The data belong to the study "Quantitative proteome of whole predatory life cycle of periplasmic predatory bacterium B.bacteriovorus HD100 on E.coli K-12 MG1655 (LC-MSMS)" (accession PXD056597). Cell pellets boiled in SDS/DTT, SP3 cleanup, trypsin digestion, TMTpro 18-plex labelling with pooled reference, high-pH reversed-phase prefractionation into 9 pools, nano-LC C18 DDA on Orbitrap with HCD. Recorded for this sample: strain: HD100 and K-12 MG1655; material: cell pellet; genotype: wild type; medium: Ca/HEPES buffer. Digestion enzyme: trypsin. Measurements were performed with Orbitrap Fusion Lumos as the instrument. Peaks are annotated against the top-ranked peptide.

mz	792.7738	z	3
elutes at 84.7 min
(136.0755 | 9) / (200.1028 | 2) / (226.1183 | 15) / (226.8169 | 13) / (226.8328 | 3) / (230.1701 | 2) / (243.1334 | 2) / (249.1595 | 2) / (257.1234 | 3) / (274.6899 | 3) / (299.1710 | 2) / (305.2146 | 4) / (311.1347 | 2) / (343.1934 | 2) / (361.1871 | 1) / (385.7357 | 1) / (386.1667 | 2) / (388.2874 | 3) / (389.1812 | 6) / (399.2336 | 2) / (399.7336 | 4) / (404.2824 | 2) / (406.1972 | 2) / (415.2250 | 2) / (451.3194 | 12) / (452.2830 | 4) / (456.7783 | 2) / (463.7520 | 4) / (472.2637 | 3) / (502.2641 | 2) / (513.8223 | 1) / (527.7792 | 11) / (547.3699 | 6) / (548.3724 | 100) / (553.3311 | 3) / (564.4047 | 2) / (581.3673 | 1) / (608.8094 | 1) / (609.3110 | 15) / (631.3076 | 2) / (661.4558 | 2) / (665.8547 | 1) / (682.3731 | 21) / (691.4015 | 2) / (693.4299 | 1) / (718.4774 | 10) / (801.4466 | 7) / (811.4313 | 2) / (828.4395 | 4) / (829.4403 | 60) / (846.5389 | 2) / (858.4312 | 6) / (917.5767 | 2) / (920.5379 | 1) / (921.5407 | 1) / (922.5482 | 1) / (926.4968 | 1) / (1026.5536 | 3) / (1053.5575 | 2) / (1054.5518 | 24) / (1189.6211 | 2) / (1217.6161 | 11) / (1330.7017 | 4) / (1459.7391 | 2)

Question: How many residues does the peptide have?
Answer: The peptide has 15 residues.

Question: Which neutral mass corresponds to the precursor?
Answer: 2375.300 Da. Working: subtract the proton mass 1.00728 from the m/z, then multiply by 3.

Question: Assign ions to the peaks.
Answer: y1 (451.3194), y2 (548.3724), y2²⁺ (274.6899), y3 (661.4558), y4 (718.4774), y5 (846.5389), y6 (917.5767), b1 (452.2830), b2 (553.3311), b3 (682.3731), b4 (829.4403), b5 (926.4968), b6 (1054.5518), b7 (1217.6161), b8 (1330.7017), b9 (1459.7391), b4-H2O (811.4313), a4 (801.4466), a6 (1026.5536), a7 (1189.6211), int AQ (200.1028), int PQ (226.1183), int IE (243.1334), int AQG (257.1234), int QGI (299.1710), int EAQG (386.1667), int PQY (389.1812), int YIE (406.1972), int PQYI (502.2641), int PQYIE (631.3076), Imm-Y (136.0755), cleaved tag (305.2146)

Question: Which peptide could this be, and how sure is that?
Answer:
1. [+304.2071]-FTEFPQYIEAQGIPK[+304.2071], secure, 99%

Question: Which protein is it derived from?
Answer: tRNA uridine(34) hydroxylase (trhO, Q6ML86), residues 159 to 173.

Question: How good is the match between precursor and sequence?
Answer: The theoretical value, m/z 792.7747, yields a relative error of -1.1 ppm.

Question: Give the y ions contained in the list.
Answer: y1, y2, y3, y4, y5 and y6.

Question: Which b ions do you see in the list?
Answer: b1, b2, b3, b4, b5, b6, b7, b8 and b9.